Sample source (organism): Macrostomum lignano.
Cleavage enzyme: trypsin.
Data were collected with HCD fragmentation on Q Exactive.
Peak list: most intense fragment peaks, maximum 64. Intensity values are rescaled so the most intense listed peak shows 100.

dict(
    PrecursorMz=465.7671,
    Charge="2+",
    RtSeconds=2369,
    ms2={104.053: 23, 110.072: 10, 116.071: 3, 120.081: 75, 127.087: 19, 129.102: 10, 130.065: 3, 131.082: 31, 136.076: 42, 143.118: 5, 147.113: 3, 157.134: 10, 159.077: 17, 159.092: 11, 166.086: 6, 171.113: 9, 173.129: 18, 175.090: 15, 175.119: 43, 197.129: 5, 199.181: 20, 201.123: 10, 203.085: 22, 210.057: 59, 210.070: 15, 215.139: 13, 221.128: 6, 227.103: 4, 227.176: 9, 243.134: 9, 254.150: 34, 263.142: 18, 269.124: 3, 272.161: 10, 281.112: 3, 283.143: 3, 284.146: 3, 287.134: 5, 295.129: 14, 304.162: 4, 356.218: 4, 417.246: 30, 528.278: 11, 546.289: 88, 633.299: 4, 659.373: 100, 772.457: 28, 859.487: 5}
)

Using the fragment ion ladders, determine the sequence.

Taking the precursor at m/z 465.7671 with its charge of 2+, we get a neutral mass of 929.520 Da.

y ladder, starting at 19.018 for water plus a proton, read from the C-terminus:
y1 175.119: +156.101 = R
y2 304.162: +129.043 = E
y3 417.246: +113.084 = L/I
y4 546.289: +129.043 = E
y5 659.373: +113.084 = L/I
y6 772.457: +113.084 = L/I
y7 859.487: +87.030 = S
Beyond the last y ion, up to the whole peptide (MH+): 71.04 = A

We read the b series from the N-terminus, starting from a proton (1.007):
b2 159.077: +158.070 = maybe A + S, or G + T; order not shown
b3 272.161: +113.084 = L/I

So the match is ASLLELER, and its mass works out to 929.518 Da. Note that the steps do not separate L from I.

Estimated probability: 99%
What each peak is:
y1: 175.119
y2: 304.162
y3: 417.246
y4: 546.289
y5: 659.373
y6: 772.457
y7: 859.487
b2: 159.077
b3: 272.161
y2-NH3: 287.134
y4-H2O: 528.278
b3-H2O: 254.150
a2: 131.082
int SL-CO: 173.129
int LL-CO: 199.181
int SL: 201.123
int LE-CO: 215.139
int LL: 227.176
int LE: 243.134
int LLE: 356.218